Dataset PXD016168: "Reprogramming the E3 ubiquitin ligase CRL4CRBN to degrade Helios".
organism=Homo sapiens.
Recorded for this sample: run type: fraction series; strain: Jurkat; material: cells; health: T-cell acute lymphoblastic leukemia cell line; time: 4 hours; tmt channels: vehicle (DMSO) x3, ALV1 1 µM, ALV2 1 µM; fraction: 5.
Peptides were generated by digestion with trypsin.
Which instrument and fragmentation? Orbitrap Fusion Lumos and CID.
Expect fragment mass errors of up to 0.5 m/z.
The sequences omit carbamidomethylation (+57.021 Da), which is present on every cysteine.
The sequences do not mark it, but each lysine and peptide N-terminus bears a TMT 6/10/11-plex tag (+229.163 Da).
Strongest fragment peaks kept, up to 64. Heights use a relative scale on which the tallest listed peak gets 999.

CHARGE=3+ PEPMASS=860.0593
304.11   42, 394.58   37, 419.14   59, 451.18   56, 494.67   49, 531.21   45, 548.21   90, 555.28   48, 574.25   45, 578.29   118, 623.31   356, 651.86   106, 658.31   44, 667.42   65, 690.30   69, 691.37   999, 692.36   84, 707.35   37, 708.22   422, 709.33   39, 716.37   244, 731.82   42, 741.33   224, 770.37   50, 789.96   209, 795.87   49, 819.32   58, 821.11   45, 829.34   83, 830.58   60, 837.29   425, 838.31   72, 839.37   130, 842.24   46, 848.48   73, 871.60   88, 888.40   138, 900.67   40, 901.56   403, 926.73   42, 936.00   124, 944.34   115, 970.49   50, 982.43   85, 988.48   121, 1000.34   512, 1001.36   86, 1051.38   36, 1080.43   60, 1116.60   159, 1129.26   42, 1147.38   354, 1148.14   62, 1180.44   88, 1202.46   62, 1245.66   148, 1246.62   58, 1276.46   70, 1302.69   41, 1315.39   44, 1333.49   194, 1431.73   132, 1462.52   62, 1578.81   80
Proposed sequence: SFNLPLSQEGEFYECEDER
Chance of being right: 0.99
Chemical formula: C109[13C]4H165N26[15N]O40S; Monoisotopic mass: 2577.1532 Da; Error: +1.1 ppm; Bonds covered: 15 of 18; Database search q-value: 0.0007; Source protein: Protein THEMIS (THEMIS, Q8N1K5); Position in protein: 162-180; Peptide ends: one end was not made by the enzyme
Peaks accounted for:
304.11   42 y2, 394.58   37 ?, 419.14   59 y3, 451.18   56 ?, 494.67   49 ?, 531.21   45 y4-NH3, 548.21   90 y4, 555.28   48 ?, 574.25   45 y8++, 578.29   118 b3, 623.31   356 b9++, 651.86   106 b10++, 658.31   44 y10-H2O++, 667.42   65 y10++, 690.30   69 y5-H2O, 691.37   999 b4, 692.36   84 b4 iso1, 707.35   37 b11-H2O++, 708.22   422 y5, 709.33   39 y5 iso1, 716.37   244 b11++, 731.82   42 y11++, 741.33   224 ?, 770.37   50 b5-H2O, 789.96   209 b12++, 795.87   49 y12++, 819.32   58 y6-H2O, 821.11   45 ?, 829.34   83 ?, 830.58   60 ?, 837.29   425 y6, 838.31   72 y6 iso1, 839.37   130 y13++, 842.24   46 ?, 848.48   73 ?, 871.60   88 b13++, 888.40   138 ?, 900.67   40 ?, 901.56   403 b6, 926.73   42 ?, 936.00   124 ?, 944.34   115 y15++, 970.49   50 b7-H2O, 982.43   85 y7-H2O, 988.48   121 b7, 1000.34   512 y7, 1001.36   86 y7 iso1, 1051.38   36 ?, 1080.43   60 b16++, 1116.60   159 b8, 1129.26   42 ?, 1147.38   354 y8, 1148.14   62 ?, 1180.44   88 ?, 1202.46   62 b18++, 1245.66   148 b9, 1246.62   58 b9 iso1, 1276.46   70 y9, 1302.69   41 b10, 1315.39   44 ?, 1333.49   194 y10, 1431.73   132 b11, 1462.52   62 y11, 1578.81   80 b12